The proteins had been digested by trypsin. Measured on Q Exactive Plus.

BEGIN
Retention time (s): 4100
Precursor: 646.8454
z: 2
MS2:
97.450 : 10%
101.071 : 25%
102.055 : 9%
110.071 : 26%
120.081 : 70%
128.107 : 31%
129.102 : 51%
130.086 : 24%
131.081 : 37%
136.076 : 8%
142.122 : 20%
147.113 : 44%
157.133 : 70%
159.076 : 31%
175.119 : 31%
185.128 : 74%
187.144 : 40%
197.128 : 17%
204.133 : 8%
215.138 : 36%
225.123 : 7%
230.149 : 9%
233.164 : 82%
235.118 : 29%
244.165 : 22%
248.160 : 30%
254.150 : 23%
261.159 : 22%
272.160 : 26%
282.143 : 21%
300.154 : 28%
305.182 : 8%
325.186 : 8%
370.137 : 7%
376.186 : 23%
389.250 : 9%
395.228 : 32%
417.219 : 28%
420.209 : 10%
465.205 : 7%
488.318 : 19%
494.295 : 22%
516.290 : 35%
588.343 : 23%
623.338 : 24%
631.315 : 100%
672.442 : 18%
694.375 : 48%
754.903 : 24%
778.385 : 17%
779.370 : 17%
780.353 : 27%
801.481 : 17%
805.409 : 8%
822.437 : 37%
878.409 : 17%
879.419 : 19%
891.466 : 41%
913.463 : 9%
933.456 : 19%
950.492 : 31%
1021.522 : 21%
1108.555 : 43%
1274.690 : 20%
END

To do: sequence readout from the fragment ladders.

The precursor sits at m/z 646.8454 with charge 2+, so the neutral mass is 1291.676 Da.

y-ion ladder, read starting at the C-terminus, from H2O plus a proton (19.018):
y1 147.113: +128.095 = K
y2 248.160: +101.047 = T
y3 395.228: +147.068 = F
y4 494.295: +99.067 = V
y5 623.338: +129.043 = E
y6 694.375: +71.037 = A
y7 822.437: +128.062 = Q
y8 950.492: +128.055 = Q
y9 1021.522: +71.030 = A
y10 1108.555: +87.033 = S
From: last y ion; to: whole peptide (MH+); difference: 184.13 = a gap consistent with A + L/I

b series (read from the N-terminus; start 1.007, a proton):
b2 185.128: +184.121 = a gap consistent with A + L/I
b3 272.160: +87.032 = S

So far the sequence reads [184.121]SAQQAEVFTK, with masses in place of the unread parts.

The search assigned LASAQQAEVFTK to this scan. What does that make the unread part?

184.121 = LA (calculated 184.121)
Total: 1291.677 Da calculated, 1291.676 Da from the precursor.

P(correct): 0.99
Matched peaks: {"147.113": "y1", "248.160": "y2", "395.228": "y3", "494.295": "y4", "623.338": "y5", "694.375": "y6", "822.437": "y7", "950.492": "y8", "1021.522": "y9", "1108.555": "y10", "185.128": "b2", "272.160": "b3", "129.102": "y1-H2O", "130.086": "y1-NH3", "230.149": "y2-H2O", "805.409": "y7-NH3", "254.150": "b3-H2O", "325.186": "b4-H2O", "157.133": "a2", "244.165": "a3", "282.143": "internal AEV-H2O", "300.154": "internal AEV", "376.186": "internal EVF", "101.071": "immonium Q", "102.055": "immonium E", "120.081": "immonium F"}
Another precursor seems to contribute: LTSEPHTEDKEALVTIR (3+, m/z 647.01): y1 175.119, b2 215.138, y3 389.250, y4 488.318, y6 672.442, y7 801.481, y11 1274.690